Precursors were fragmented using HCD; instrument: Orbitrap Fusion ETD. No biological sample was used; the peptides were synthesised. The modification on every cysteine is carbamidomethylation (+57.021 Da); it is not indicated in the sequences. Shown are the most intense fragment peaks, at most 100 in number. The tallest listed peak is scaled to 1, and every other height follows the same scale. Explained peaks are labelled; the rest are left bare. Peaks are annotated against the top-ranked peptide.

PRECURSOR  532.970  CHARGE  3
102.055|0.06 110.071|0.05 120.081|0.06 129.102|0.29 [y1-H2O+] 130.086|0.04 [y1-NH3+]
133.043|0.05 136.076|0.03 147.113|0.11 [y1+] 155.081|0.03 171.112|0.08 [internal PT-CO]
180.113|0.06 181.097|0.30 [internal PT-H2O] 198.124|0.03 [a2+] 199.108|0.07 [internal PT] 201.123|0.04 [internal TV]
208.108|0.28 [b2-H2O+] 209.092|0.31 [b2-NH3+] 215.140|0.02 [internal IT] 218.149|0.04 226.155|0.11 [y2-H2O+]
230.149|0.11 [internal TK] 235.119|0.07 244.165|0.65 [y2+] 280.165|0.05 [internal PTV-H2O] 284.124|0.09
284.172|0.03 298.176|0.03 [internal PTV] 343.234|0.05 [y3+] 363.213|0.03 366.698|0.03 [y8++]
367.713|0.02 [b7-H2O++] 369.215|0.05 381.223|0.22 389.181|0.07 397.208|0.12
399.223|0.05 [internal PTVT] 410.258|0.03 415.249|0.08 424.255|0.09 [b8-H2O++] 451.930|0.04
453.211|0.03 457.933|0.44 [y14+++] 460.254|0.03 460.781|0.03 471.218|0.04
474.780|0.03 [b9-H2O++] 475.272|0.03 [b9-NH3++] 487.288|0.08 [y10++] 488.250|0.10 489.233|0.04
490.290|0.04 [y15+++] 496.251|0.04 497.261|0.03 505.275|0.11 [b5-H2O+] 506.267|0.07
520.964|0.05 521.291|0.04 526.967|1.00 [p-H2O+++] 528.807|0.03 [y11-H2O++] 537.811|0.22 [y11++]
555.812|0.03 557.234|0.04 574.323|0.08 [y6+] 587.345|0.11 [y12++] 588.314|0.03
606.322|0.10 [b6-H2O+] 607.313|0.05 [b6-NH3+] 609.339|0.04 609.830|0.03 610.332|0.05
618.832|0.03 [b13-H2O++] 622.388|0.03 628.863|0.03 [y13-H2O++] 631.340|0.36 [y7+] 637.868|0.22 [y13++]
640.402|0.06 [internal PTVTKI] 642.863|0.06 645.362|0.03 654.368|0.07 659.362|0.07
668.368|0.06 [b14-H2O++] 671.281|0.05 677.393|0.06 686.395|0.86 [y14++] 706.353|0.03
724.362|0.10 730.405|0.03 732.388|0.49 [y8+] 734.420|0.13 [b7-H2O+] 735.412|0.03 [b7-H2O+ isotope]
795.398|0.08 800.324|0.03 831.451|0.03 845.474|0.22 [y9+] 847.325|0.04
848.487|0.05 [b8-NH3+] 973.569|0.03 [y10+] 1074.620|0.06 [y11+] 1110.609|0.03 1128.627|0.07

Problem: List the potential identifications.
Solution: QPPTVTKITGGSSVPK, probability 99%